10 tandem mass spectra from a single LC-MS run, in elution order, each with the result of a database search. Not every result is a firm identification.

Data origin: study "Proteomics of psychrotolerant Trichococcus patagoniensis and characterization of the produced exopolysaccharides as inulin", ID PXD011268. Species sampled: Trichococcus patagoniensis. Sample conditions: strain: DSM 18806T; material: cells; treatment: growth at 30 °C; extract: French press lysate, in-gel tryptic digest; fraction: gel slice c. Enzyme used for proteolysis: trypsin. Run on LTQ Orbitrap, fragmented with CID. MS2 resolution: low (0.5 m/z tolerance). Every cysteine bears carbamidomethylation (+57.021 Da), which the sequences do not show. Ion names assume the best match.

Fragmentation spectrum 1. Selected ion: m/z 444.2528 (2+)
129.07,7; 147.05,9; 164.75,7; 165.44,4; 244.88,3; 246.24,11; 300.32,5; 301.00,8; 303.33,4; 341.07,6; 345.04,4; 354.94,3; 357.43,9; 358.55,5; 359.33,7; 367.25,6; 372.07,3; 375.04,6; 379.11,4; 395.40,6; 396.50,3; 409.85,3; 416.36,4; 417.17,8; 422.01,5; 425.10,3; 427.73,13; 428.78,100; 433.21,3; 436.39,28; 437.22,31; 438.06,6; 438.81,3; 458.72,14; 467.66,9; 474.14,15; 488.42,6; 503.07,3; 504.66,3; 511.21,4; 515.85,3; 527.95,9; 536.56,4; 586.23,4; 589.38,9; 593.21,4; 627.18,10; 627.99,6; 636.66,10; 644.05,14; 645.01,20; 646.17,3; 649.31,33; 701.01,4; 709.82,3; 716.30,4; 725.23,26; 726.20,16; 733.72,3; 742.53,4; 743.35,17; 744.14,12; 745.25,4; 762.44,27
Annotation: none
Proposed peptide: unidentified

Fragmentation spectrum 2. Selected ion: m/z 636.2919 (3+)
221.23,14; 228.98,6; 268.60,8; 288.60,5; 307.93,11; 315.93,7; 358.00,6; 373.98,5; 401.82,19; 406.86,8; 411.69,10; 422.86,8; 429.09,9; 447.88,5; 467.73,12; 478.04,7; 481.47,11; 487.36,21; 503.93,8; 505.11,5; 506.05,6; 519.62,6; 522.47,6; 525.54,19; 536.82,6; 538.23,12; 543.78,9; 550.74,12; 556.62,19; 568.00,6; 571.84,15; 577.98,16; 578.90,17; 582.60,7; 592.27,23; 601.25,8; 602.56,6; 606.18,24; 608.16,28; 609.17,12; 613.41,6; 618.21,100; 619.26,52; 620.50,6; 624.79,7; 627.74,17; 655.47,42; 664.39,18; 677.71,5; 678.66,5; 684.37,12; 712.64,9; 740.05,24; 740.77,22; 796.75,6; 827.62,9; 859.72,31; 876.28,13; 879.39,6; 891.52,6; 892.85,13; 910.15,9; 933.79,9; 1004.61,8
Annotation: y13++ at 740.05; b3 +NGG at 228.98; b4 +S at 315.93; b5 +L at 429.09; b8-H2O at 684.37
Proposed peptide: NGGSLGESGSVSYM(ox)FDRK - 0.90

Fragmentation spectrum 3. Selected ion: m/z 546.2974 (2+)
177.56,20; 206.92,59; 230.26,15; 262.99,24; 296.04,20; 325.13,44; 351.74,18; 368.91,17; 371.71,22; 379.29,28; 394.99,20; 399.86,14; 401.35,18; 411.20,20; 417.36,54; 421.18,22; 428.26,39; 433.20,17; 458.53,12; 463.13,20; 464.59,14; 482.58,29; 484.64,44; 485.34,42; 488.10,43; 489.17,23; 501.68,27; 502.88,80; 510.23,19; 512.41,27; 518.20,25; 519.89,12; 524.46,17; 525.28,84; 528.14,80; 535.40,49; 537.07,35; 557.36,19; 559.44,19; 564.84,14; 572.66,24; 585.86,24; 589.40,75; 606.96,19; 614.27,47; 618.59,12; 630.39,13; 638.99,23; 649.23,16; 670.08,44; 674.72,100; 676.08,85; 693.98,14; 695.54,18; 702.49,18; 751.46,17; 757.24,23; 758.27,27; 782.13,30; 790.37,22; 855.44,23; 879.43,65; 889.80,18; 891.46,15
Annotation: none
Proposed peptide: no reliable match

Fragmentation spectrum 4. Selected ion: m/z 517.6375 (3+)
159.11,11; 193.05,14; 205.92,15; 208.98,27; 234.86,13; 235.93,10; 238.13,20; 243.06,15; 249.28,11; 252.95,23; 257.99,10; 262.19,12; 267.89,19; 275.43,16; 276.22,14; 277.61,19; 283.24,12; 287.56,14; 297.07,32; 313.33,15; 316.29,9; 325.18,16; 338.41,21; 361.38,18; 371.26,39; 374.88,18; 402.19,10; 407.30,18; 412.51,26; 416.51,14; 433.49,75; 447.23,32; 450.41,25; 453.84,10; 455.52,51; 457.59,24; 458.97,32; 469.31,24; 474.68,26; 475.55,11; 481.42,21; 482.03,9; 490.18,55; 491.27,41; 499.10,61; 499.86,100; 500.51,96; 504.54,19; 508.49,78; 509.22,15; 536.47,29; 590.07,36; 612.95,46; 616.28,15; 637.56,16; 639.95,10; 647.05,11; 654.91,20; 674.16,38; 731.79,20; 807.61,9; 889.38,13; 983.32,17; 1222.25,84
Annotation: none
Proposed peptide: no confident match

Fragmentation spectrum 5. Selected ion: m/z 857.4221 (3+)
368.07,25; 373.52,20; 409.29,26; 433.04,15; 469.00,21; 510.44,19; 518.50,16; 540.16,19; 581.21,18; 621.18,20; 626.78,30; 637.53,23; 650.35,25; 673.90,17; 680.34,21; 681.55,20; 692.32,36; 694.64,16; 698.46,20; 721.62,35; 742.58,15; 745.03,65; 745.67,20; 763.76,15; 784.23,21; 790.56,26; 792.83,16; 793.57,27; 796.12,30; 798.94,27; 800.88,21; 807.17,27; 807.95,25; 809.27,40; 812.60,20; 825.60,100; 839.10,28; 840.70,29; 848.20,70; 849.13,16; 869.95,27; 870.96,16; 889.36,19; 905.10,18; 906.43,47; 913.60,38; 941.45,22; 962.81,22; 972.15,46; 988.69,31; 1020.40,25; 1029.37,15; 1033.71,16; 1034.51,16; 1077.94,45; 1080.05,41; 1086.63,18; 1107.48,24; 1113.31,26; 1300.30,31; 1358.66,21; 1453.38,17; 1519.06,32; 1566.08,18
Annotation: y5 at 621.18; y7 +ST at 809.27; y8 +P at 906.43; y9 +N at 1020.40; y10 +S at 1107.48; y12++ +IY at 692.32; y15++ +PEE at 869.95; y16++ +S at 913.60; y19++ +QFA at 1086.63; b7 at 745.03; b12 at 1300.30; b20++ at 1113.31; y11-H2O++ at 626.78
Proposed peptide: GVIEQFASPEEIYSNPSTEFVAR - 0.99

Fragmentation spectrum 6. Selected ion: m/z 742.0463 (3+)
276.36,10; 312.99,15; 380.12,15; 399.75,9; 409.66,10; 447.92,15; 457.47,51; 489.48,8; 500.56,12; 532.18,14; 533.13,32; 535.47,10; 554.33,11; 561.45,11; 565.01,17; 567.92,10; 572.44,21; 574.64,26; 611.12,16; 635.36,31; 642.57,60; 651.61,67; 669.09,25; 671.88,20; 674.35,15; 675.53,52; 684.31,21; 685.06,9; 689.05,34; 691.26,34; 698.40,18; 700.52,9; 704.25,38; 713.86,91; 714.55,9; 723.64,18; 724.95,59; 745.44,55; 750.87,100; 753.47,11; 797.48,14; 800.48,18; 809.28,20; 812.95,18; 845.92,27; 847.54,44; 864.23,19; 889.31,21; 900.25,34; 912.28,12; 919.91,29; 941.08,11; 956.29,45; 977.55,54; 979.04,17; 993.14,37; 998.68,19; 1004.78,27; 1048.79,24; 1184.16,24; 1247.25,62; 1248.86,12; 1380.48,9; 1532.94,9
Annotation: none
Proposed peptide: not identified

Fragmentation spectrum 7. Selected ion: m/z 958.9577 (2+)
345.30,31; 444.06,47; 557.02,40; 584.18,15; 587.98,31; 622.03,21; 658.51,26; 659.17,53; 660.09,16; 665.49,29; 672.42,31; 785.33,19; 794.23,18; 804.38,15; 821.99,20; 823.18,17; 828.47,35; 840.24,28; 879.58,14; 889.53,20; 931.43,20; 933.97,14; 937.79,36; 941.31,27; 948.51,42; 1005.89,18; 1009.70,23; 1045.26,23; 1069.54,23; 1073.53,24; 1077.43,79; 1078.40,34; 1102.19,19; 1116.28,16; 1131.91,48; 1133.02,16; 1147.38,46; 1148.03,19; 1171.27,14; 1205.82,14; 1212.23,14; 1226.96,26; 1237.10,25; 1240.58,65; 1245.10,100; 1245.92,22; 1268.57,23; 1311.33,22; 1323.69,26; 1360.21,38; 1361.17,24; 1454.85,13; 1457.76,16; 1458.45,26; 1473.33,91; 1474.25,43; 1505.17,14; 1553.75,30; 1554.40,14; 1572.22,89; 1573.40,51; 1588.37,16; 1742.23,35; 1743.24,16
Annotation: y3 +GLR at 345.30; y4 +V at 444.06; y5 +I at 557.02; y6 +D at 672.42; y7 +L at 785.33; y8 +Y at 948.51; y9 +E at 1077.43; y10 +Y at 1240.58; y11 +A at 1311.33; y12 +M(ox) at 1458.45; y13++ +E at 794.23; b7 at 840.24; b10 +EYL at 1245.10; b11 +D at 1360.21; b12 +I at 1473.33; b13 +V at 1572.22; b5-H2O at 587.98; b7-H2O at 821.99; b13-H2O at 1554.40; y9 isotope at 1078.40; b10 isotope at 1245.92; b11 isotope at 1361.17; b12 isotope at 1474.25; b13 isotope at 1573.40
Proposed peptide: EAEEM(ox)AYEYLDIVGLR - 0.99

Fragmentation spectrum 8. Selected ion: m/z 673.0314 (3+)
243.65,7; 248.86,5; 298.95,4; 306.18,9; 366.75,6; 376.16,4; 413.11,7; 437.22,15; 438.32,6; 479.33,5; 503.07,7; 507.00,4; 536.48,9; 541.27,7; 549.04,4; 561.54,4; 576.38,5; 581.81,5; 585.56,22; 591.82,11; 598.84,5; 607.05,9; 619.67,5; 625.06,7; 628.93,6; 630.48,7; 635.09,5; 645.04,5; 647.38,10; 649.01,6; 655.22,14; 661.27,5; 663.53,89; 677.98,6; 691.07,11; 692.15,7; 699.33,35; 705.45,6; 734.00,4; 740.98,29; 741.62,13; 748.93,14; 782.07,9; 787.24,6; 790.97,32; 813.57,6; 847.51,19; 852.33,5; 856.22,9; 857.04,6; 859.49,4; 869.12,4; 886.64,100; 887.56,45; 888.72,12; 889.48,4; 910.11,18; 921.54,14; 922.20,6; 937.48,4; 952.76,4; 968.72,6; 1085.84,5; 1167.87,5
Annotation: y2 +MR at 306.18; y3 +M at 437.22; y4 +V at 536.48; y10++ at 581.81; y15++ at 859.49; y16++ +T at 910.11; b6 at 655.22; b9 +EAL at 968.72; b14++ at 741.62; b15++ +V at 790.97; b17++ +MM at 922.20; b15-H2O++ at 782.07; b16-H2O++ at 847.51; y16+++ or y5 at 607.05
Proposed peptide: VVTINKEALLEEAAVMMR - 0.99

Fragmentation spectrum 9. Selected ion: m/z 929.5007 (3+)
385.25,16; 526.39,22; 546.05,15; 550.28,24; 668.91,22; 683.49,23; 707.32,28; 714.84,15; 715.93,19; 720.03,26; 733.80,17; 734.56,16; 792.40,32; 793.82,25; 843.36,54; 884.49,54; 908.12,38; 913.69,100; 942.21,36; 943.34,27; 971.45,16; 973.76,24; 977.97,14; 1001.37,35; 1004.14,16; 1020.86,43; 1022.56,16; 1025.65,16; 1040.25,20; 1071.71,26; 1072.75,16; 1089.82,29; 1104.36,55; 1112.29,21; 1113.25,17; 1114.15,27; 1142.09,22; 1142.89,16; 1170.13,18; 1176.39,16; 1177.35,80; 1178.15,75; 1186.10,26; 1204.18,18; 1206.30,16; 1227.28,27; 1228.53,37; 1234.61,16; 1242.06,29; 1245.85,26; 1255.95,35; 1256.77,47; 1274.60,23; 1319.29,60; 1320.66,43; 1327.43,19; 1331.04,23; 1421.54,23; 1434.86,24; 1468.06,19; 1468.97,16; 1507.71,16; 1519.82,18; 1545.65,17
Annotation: y9 at 942.21; y12 +DDM(ox) at 1319.29; y14 +LL at 1545.65; y23++ at 1170.13; y25++ +GD at 1255.95; b16++ at 792.40; b19++ +DM(ox)P at 971.45; b20++ +V at 1020.86; b21++ +T at 1071.71; b23++ +VI at 1177.35; b24++ +G at 1206.30; b25++ +T at 1256.77; b26++ +Q at 1320.66; b14-H2O++ at 668.91; y5 or b5-NH3 at 546.05
Proposed peptide: KFGDDPAIVGGIALLDDM(ox)PVTVIGTQK - 0.99

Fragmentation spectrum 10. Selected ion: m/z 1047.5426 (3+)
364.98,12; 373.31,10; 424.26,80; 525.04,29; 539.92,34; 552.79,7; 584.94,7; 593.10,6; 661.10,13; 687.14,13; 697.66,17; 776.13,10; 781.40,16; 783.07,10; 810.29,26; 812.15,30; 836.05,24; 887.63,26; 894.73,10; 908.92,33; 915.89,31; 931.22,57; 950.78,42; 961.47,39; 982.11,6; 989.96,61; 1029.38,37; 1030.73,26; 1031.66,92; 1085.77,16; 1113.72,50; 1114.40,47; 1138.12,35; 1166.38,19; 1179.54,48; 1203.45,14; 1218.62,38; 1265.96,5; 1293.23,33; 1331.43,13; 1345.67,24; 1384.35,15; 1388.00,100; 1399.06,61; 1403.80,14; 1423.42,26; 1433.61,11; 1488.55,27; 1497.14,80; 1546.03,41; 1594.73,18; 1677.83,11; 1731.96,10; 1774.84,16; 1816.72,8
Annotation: none
Proposed peptide: no peptide assigned